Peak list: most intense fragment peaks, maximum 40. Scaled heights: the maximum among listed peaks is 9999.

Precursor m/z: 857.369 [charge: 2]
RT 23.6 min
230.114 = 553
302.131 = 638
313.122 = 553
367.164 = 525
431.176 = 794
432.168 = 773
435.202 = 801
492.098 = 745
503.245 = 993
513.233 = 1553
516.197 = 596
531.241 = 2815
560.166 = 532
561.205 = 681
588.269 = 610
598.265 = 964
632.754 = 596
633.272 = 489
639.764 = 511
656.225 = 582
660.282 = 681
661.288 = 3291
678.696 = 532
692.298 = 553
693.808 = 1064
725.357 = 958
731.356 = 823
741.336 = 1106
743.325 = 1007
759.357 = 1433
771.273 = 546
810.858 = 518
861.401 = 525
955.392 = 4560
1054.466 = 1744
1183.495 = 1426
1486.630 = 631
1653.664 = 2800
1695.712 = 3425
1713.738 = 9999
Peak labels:
mz,ion
435.202,y3 +MER
598.265,y4 +Y
955.392,y7 +QDN
1054.466,y8 +V
1183.495,y9 +E
230.114,b2 +TQ
432.168,b4 +SD
531.241,b5 +V
660.282,b6 +E
759.357,b7 +V
633.272,y10-NH3(2+)
513.233,b5-H2O
741.336,b7-H2O
503.245,a5
731.356,a7
1713.738,p
431.176,int(SDVE)
Suggested sequence: TQSDVEVQDNYMER - confident, 99%
Modifications: none | Cleavages seen: 7 of 13 | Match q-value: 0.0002 | Protein: Ribonucleoside-diphosphate reductase subunit beta (CCNA_00261, A0A0H3C4U9) | Protein positions: 73-86 | Species: Caulobacter vibrioides | Observed mass: 1712.723 Da | Termini: one end was not made by the enzyme

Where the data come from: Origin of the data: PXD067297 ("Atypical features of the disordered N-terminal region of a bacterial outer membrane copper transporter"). This sample is of Caulobacter vibrioides NA1000 origin. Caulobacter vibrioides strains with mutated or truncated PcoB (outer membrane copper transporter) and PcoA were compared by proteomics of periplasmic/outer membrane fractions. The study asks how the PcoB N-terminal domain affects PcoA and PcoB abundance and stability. The proteins had been digested by trypsin. Measurements were performed with timsTOF Pro as the instrument.